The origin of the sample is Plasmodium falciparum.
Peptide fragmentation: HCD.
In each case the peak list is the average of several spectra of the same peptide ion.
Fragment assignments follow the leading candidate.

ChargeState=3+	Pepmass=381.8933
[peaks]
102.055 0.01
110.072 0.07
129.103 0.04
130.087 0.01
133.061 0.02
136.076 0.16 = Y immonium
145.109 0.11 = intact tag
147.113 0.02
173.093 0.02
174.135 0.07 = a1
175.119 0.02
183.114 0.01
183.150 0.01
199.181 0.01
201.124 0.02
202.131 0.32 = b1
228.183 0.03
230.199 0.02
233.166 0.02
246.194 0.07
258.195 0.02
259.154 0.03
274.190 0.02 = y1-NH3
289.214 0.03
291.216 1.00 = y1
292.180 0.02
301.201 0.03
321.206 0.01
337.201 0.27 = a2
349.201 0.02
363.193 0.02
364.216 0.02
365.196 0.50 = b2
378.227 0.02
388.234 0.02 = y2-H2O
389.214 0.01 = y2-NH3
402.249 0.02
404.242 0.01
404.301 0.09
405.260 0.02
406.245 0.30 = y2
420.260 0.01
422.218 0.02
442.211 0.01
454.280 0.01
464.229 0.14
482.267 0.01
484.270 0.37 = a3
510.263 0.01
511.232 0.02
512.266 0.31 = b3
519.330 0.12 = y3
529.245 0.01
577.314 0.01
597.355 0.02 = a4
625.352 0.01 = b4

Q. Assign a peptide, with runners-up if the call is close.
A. [iTRAQ4plex]-GYFILDK[iTRAQ4plex]
Assignment confidence: 0.99

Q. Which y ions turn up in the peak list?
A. y1, y2 and y3.

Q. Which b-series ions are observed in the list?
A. b1, b2, b3 and b4.